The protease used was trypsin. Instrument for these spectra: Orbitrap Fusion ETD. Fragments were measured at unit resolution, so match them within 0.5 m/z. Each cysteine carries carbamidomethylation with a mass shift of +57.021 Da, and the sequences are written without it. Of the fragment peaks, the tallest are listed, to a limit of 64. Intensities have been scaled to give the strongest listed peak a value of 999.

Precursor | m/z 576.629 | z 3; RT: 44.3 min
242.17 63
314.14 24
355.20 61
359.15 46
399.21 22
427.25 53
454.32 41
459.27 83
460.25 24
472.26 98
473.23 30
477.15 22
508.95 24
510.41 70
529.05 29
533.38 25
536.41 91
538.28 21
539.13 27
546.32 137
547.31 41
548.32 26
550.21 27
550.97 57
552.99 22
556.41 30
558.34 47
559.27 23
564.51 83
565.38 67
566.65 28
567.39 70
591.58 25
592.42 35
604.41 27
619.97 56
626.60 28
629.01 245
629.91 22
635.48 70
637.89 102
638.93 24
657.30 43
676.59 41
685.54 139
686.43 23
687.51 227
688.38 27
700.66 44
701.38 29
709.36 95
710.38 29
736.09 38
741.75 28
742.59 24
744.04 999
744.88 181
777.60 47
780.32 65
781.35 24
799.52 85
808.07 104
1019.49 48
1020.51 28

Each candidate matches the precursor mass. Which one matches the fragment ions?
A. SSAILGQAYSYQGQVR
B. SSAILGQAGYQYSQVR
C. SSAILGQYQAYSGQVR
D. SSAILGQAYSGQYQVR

C

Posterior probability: 99%
Labelled peaks:
b4 359.15
y4 459.27
y4+i 460.25
b5 472.26
b5+i 473.23
y9²⁺ 536.41
y5 546.32
y5+i 547.31
y11²⁺ 629.01
b7 657.30
y12²⁺ 685.54
y6 709.36
y6+i 710.38
y7 780.32
y7+i 781.35
b10 1019.49
b10+i 1020.51